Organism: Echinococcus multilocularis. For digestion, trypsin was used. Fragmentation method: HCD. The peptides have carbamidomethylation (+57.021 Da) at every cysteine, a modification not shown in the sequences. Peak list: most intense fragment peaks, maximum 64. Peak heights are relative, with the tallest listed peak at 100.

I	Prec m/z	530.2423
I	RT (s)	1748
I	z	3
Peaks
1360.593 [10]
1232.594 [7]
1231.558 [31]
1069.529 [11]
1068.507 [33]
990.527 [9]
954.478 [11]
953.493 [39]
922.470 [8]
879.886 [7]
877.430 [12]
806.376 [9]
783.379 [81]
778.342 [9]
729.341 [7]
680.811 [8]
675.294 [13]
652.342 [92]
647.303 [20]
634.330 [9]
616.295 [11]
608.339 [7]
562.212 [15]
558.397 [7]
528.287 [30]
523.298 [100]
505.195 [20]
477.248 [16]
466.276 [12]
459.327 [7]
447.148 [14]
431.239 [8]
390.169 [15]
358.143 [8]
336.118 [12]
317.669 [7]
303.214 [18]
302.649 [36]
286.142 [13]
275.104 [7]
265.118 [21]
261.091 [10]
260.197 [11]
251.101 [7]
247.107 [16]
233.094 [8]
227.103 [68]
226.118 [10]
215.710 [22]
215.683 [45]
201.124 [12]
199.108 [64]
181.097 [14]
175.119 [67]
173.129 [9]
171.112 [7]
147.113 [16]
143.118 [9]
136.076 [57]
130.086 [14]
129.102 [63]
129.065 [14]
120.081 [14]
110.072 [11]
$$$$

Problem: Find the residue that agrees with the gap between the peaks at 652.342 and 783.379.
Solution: They sit 131.037 apart, and that matches methionine (M) (residue mass 131.040).

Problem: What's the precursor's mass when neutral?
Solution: Result 1587.705 Da; calc: (m/z − 1.00728) × 3.

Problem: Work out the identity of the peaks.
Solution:
m/z 523.298: y4
m/z 652.342: y5
m/z 783.379: y6
m/z 227.103: int(PE)
m/z 175.119: y1
m/z 199.108: int(PE-CO)
m/z 136.076: immonium Y
m/z 953.493: y8
m/z 1068.507: y9
m/z 1231.558: y10
m/z 505.195: int(PEYD)
m/z 303.214: y2
m/z 477.248: y8++
m/z 562.212: int(PEYDG)
m/z 286.142: int(DGL)
m/z 675.294: int(PEYDGL)
m/z 336.118: int(YDG)
m/z 466.276: y3
m/z 616.295: y10++
m/z 261.091: int(ME)
m/z 634.330: y5-H2O
m/z 143.118: int(GL-CO)
m/z 358.143: b3
m/z 680.811: y11++
m/z 233.094: int(ME-CO)
m/z 317.669: y5-H2O++
m/z 729.341: y12++
m/z 171.112: int(GL)

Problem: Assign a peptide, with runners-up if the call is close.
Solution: MPEYDGLMEGYKR
Reliability: confident

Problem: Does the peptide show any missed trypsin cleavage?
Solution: 1, located after K12.